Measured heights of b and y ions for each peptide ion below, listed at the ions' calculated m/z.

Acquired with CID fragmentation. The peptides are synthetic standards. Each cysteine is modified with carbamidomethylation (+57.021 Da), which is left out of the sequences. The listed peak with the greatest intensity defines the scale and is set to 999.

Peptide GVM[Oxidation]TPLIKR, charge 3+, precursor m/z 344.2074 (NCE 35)
152.111   1 y2++
157.097   89 b2
175.119   9 y1
208.653   1 y3++
265.195   1 y4++
303.214   5 y2
304.133   18 b3
313.721   12 y5++
364.245   105 y6++
416.298   7 y3
428.752   145 b8++
437.763   999 y7++
487.297   2 y8++
502.233   2 b5
529.382   3 y4
615.317   1 b6
626.435   12 y5
727.482   1 y6
728.401   1 b7

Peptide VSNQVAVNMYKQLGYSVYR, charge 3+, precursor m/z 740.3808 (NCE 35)
219.129   8 y3++
262.645   7 y4++
301.151   8 b3
338.182   72 y2
344.177   12 y5++
372.687   13 y6++
429.209   126 b4
429.229   126 y7++
437.251   121 y3
493.259   36 y8++
524.283   236 y4
528.278   157 b5
599.315   102 b6
617.816   44 b11++
681.845   377 b12++
687.346   454 y5
698.383   74 b7
704.358   66 y11++
744.367   61 y6
761.380   187 y12++
766.898   216 b14++
810.914   208 y13++
812.426   96 b8
846.432   999 y14++
848.430   131 b15++
857.452   158 y7
891.946   32 b16++
895.967   529 y15++
943.467   45 b9
959.996   283 y16++
985.510   81 y8
1017.017   272 y17++
1023.012   123 b18++
1106.530   277 b10
1113.605   308 y9
1234.625   8 b11
1407.709   4 y11
1532.789   5 b14

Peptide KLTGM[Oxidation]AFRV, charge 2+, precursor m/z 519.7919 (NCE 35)
242.186   135 b2
274.149   52 b5++
274.187   52 y2
320.168   3 y5++
343.234   41 b3
348.679   4 y6++
383.202   5 b7++
399.202   23 y7++
400.255   18 b4
421.256   90 y3
455.744   73 y8++
461.252   409 b8++
492.293   108 y4
547.291   16 b5
618.328   28 b6
639.328   45 y5
696.350   255 y6
765.396   51 b7
797.397   999 y7
910.482   573 y8
921.497   7 b8

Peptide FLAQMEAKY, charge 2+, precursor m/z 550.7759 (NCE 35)
182.081   150 y1
261.160   357 b2
310.176   144 y2
321.152   2 y5++
332.197   92 b3
381.213   159 y3
385.181   5 y6++
420.700   47 y7++
460.239   382 b8++
460.255   382 b4
477.242   19 y8++
510.256   114 y4
591.296   82 b5
641.296   193 y5
720.339   142 b6
769.355   183 y6
791.376   353 b7
840.392   999 y7
919.471   494 b8
953.476   33 y8

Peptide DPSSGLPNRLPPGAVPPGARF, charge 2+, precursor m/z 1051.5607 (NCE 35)
300.119   1 b3
322.187   4 y2
387.151   3 b4
393.224   19 y3
444.173   11 b5
450.246   8 y4
484.769   3 y10++
519.272   6 b10++
533.296   16 y11++
547.299   33 y5
557.257   40 b6
589.838   2 y12++
616.325   3 b12++
644.352   570 y6
654.309   47 b7
667.888   81 y13++
680.354   11 b14++
743.420   85 y7
768.352   19 b8
773.436   242 y15++
778.415   18 b16++
814.457   42 y8
829.978   114 y16++
855.452   9 b18++
858.489   219 y17++
871.478   113 y9
890.971   29 b19++
902.005   422 y18++
924.453   131 b9
945.521   996 y19++
968.531   112 y10
969.021   348 b20++
1037.537   118 b10
1065.584   999 y11
1134.590   20 b11
1178.668   313 y12
1231.643   9 b12
1288.664   17 b13
1334.769   37 y13
1359.702   41 b14
1448.812   71 y14
1458.770   442 b15
1545.865   16 y15
1555.823   10 b16
1652.875   1 b17
1658.949   4 y16
1709.897   6 b18
1780.934   5 b19

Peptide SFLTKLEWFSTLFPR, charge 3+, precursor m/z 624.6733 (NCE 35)
210.124   1 y3++
235.108   155 b2
272.172   81 y2
289.171   9 b5++
317.190   31 y5++
348.192   53 b3
360.706   41 y6++
410.234   31 b7++
419.240   399 y3
434.240   39 y7++
449.239   43 b4
503.274   78 b8++
527.279   123 y8++
532.324   294 y4
576.808   244 b9++
577.334   255 b5
591.801   116 y9++
620.324   10 b10++
633.372   234 y5
648.343   40 y10++
670.848   88 b11++
690.419   56 b6
712.390   71 y11++
720.404   249 y6
727.390   261 b12++
762.914   108 y12++
800.924   59 b13++
819.456   999 y13++
819.461   999 b7
849.451   36 b14++
867.472   34 y7
1005.540   67 b8
1053.552   16 y8
1152.609   30 b9
1182.594   22 y9
1239.641   25 b10